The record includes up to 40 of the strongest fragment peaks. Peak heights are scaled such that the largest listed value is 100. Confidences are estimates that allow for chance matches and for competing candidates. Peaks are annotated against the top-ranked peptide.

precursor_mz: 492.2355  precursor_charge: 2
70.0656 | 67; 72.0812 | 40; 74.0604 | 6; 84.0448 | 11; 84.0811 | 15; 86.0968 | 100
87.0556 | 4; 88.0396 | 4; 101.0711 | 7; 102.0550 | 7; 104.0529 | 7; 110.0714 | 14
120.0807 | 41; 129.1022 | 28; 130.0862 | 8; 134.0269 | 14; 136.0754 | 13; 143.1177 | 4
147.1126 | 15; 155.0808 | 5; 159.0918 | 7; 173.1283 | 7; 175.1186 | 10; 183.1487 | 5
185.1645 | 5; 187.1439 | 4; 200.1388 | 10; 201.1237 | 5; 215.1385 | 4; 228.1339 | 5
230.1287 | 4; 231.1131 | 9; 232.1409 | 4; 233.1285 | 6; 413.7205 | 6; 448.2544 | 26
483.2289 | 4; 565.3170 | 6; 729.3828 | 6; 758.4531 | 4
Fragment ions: 147.1126 is y1 | 448.2544 is y4 | 129.1022 is y1-H2O | 130.0862 is y1-NH3 | 101.0711 is a1 | 483.2289 is parent-H2O^2+ | 70.0656 is immonium P | 72.0812 is immonium V | 84.0448 is immonium Q-NH3 | 84.0811 is immonium K-NH3 | 120.0807 is immonium F
Assignment: QFC[+58.0055]VPGFK
Reliability: 90%
Calculated monoisotopic mass: 982.4582 Da; Precursor mass error: -1.8 ppm; Matched intensity: 48%; Bonds covered: 2 of 7; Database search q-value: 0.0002; Source protein: Choline transporter-like protein (SLC44A2, A0A2R8MW25); Observed mass: 982.456 Da; Order taken from the database: Q1-V4, P5-F7

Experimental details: The study covers Callithrix jacchus and Mus musculus. Protein digestion was performed with trypsin. Spectra were recorded on Q Exactive HF-X using HCD fragmentation.